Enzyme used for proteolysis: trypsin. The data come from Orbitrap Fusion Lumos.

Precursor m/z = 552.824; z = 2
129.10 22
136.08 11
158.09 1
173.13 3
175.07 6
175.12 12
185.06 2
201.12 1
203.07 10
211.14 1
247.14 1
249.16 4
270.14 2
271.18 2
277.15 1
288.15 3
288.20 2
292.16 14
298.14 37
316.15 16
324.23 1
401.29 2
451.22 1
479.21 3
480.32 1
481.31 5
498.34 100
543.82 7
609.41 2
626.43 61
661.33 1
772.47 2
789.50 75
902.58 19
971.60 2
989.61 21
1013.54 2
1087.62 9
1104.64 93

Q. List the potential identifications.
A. DSLYKPILR
ID confidence: very high, 99%

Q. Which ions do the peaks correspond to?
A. 175.12: y1+; 288.20: y2+; 401.29: y3+; 498.34: y4+; 626.43: y5+; 789.50: y6+; 902.58: y7+; 989.61: y8+; 203.07: b2+; 316.15: b3+; 479.21: b4+; 158.09: y1-NH3+; 271.18: y2-NH3+; 480.32: y4-H2O+; 481.31: y4-NH3+; 609.41: y5-NH3+; 772.47: y6-NH3+; 971.60: y8-H2O+; 185.06: b2-H2O+; 298.14: b3-H2O+; 175.07: a2+; 288.15: a3+; 451.22: a4+; 543.82: precursor-H2O++; 1104.64: precursor+; 173.13: SL-CO internal; 201.12: SL internal; 211.14: PI internal; 249.16: LY-CO internal; 277.15: LY internal; 292.16: YK internal; 324.23: PIL internal; 136.08: imm Y